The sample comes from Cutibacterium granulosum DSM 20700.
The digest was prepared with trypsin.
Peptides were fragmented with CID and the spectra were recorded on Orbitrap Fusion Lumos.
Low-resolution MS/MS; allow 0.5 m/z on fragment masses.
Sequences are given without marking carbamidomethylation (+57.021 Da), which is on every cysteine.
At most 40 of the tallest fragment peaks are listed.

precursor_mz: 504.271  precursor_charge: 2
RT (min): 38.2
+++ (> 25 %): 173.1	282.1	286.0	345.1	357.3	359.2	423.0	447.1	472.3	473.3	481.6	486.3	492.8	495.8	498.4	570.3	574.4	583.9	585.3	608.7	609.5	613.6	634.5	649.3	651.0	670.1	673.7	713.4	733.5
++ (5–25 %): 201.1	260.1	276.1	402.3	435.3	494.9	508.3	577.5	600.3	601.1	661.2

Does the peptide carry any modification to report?
No reportable modification.

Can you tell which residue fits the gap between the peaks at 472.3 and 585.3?
It works out to 113.0, which fits leucine or isoleucine (L/I) (residue mass 113.1).

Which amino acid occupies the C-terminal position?
Arginine, R.

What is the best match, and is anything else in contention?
{"YMQILSPR": "95%"}

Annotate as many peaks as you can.
y4 472.3, y3 359.2, y6 713.4, y5 585.3, b5 649.3, y6++ 357.3, y7++ or b3 423.0, a4 508.3

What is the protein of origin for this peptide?
Formyltetrahydrofolate deformylase (purU, U1F8P5), residues 191 to 198.